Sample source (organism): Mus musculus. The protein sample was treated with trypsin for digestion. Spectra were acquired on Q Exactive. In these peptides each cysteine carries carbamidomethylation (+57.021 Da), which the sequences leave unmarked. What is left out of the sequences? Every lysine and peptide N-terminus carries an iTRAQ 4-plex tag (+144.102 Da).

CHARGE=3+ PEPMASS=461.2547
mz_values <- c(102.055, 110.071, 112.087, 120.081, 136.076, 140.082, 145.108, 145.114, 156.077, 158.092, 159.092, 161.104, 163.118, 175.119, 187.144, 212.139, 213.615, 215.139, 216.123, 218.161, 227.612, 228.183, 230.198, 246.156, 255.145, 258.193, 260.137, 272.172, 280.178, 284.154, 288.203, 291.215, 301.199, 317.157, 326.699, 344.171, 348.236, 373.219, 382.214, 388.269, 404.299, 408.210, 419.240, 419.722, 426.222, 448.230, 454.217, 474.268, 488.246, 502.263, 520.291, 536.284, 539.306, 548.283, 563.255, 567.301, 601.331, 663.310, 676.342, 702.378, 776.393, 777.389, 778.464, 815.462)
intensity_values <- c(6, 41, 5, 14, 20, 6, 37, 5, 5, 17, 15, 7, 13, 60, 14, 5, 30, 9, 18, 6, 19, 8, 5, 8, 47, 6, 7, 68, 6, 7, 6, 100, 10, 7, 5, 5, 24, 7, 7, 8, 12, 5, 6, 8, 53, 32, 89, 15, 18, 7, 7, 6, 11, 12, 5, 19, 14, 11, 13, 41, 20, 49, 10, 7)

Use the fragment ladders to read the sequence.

The precursor ion (m/z 461.2547, charge 3+) has a neutral mass of 1380.742 Da.

The y series is read from the C-terminus and starts from water plus a proton (19.018):
y1 175.119: +156.101 = R
y2 272.172: +97.053 = P
y4 488.246: +216.074 = a gap that may be D + T, or E + S (this step gives no order)
y5 601.331: +113.085 = L/I
y6 702.378: +101.047 = T
y7 815.462: +113.084 = L/I
Going from the last y ion to the whole peptide (MH+): 566.29 = an unassigned stretch

The b ladder begins at 1.007 (a proton) and is read from the N-terminus:
b1 260.137: +259.130 = D with the terminal +144.10
b2 317.157: +57.020 = G
b3 454.217: +137.060 = H
b4 567.301: +113.084 = L/I

Result: DGHLLTL<gap 216.074>PR, incomplete where a mass is shown. Any L could be I.

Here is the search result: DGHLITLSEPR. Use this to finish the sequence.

SE weighs 216.075, for the gap of 216.074.
Peptide mass: 1380.748 Da (calculated).

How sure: 0.99
Interpreted peaks: 454.22: b3; 272.17: y2; 175.12: y1; 426.22: a3; 255.15: y2-NH3; 702.38: y6; 110.07: immonium H; 145.11: whole tag; 567.30: b4; 227.61: b3(2+); 488.25: y4; 158.09: y1-NH3; 187.14: int(IT-CO); 601.33: y5; 539.31: a4; 215.14: int(IT); 284.15: b4(2+); 815.46: y7; 382.21: b6-H2O(2+); 260.14: b1; 317.16: b2; 102.06: immonium E; 112.09: immonium R-NH3